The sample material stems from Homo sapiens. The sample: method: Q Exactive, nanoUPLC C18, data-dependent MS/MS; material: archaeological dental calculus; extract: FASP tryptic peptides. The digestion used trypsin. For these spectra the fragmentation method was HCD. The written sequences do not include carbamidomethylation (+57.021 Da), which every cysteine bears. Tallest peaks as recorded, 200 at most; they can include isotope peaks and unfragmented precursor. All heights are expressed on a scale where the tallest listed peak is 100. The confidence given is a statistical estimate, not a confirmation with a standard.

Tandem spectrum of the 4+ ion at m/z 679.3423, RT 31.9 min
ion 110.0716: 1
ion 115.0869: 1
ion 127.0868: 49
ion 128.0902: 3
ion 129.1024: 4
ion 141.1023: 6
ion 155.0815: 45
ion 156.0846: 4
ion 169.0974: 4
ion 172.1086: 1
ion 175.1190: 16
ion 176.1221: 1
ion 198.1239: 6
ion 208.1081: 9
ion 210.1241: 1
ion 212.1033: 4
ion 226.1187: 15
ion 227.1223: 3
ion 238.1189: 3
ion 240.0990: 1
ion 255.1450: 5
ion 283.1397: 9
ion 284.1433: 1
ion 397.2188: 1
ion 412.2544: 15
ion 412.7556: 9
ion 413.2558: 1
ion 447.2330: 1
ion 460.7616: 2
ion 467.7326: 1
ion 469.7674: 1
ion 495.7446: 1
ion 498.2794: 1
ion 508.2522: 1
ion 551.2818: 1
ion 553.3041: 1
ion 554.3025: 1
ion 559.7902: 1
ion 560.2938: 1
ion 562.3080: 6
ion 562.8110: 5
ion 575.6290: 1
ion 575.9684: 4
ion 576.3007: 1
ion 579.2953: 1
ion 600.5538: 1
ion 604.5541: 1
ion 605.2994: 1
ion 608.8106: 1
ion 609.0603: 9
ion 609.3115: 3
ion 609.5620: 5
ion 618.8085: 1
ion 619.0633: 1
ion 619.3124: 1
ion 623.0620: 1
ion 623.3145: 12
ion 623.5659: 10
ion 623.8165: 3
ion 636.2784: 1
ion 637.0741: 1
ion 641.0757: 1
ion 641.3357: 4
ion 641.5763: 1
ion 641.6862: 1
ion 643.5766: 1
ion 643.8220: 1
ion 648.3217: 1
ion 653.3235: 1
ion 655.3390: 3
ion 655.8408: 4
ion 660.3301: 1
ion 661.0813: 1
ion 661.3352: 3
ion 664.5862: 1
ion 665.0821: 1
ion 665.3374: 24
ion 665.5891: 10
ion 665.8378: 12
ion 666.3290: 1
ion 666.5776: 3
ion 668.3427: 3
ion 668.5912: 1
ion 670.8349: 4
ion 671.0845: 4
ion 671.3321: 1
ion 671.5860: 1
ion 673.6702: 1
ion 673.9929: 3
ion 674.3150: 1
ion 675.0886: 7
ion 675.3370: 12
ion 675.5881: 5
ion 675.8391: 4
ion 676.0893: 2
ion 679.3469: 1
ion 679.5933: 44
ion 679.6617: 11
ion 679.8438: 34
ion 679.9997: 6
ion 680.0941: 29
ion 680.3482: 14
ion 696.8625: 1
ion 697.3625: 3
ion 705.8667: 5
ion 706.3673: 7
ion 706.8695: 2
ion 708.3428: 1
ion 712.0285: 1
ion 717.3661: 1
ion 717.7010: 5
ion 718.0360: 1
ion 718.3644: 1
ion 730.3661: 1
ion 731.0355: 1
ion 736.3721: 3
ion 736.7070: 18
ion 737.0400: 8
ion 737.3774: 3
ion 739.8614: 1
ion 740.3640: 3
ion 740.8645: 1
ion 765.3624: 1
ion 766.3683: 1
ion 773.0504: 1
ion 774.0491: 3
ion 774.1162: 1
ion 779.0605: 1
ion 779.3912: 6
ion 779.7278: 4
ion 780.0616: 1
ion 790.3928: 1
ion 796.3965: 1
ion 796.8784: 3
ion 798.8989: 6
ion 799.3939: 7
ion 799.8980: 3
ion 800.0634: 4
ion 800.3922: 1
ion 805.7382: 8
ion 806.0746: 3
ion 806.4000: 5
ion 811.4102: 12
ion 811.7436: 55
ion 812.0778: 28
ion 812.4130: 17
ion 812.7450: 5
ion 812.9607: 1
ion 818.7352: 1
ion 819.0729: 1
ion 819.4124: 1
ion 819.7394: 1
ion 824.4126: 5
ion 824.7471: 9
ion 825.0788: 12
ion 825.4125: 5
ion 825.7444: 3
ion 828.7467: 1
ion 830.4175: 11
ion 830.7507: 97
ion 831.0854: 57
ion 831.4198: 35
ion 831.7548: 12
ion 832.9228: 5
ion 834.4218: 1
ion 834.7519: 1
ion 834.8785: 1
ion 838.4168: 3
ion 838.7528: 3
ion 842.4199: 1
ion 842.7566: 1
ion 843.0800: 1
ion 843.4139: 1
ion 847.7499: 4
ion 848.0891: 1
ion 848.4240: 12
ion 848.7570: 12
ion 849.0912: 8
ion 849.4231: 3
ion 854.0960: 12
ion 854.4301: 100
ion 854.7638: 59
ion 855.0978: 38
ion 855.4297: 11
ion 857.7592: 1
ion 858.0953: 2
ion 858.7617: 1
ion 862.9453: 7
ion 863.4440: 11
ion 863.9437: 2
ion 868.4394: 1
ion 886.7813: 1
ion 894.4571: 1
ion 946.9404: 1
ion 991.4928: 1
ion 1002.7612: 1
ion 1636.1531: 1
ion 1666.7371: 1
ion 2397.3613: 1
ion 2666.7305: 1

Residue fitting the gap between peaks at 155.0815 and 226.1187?
They sit 71.0372 apart, and that matches alanine (A) (residue mass 71.0371).

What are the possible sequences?
1) GPAGPQGPRGDKGETGEQGDRGIKGHR, high

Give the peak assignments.
110.07 is imm. H | 127.09 is a2 | 128.09 is a2 isotope | 141.10 is PA-CO internal | 155.08 is b2 | 156.08 is b2 isotope | 169.10 is PA internal | 175.12 is y1 | 176.12 is y1 isotope | 198.12 is a3 | 208.11 is b3-H2O | 226.12 is b3 | 227.12 is b3 isotope | 255.15 is a4 | 283.14 is b4 | 284.14 is b4 isotope | 412.25 is y7++ | 412.76 is y7++ isotope | 413.26 is y7++ 2nd isotope | 460.76 is y8-H2O++ | 469.77 is y8++ | 495.74 is b11++ | 498.28 is y9++ | 508.25 is b6 | 553.30 is y10-H2O++ | 554.30 is PRGDK internal | 559.79 is b12++ | 560.29 is b12++ isotope | 562.31 is y10++ | 562.81 is y10++ isotope | 575.63 is y16+++ | 579.30 is b13-H2O++ | 623.06 is y24++++ | 643.82 is b14-H2O++ | 655.34 is y12++ | 655.84 is y12++ isotope | 675.09 is prec-NH3++++ | 675.34 is prec-NH3++++ isotope | 675.59 is prec-NH3++++ 2nd isotope | 675.84 is prec-NH3++++ 3rd isotope | 679.35 is prec++++ | 696.86 is y13-H2O++ | 705.87 is y13++ | 706.37 is y13++ isotope | 706.87 is y13++ 2nd isotope | 717.37 is y20+++ | 736.37 is y21+++ | 779.06 is y22+++ | 798.90 is y15++ | 799.39 is y15++ isotope | 799.90 is y15++ 2nd isotope | 811.41 is y23+++ | 830.42 is y24+++ | 854.10 is y25+++ | 854.43 is y16-NH3++ | 862.95 is y16++ | 863.44 is y16++ isotope | 863.94 is y16++ 2nd isotope